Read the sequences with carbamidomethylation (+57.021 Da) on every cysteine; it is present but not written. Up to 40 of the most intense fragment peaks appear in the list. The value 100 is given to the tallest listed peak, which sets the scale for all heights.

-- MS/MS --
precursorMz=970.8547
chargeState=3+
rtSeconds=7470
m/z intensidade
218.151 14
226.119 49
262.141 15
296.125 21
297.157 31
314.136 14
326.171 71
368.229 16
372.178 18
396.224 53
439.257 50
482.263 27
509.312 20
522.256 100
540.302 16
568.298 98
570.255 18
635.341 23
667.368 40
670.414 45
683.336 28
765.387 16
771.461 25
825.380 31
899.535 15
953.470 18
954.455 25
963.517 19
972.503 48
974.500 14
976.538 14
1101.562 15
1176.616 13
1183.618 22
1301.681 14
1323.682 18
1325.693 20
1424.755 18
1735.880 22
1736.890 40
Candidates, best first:
1. (+26.02)-AVEIEVPQAVLPDTVFEAVIELPYDK | uncertain
Precursor neutral mass: 2909.542 Da
Ion assignments:
int PQ	226.119
y2	262.141
int PDT-H2O	296.125
int PQA	297.157
int PDT	314.136
b3	326.171
int EIE	372.178
int VPQA	396.224
b4	439.257
int PQAVL	509.312
y4	522.256
a5	540.302
b5	568.298
y5	635.341
b6	667.368
b9	963.517
y8	976.538
y10	1176.616
y11	1323.682
y15	1735.880
y15 isotope	1736.890

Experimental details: Organism: Chlamydomonas reinhardtii. The sample was digested using trypsin. Spectrometer: Orbitrap Exploris 480.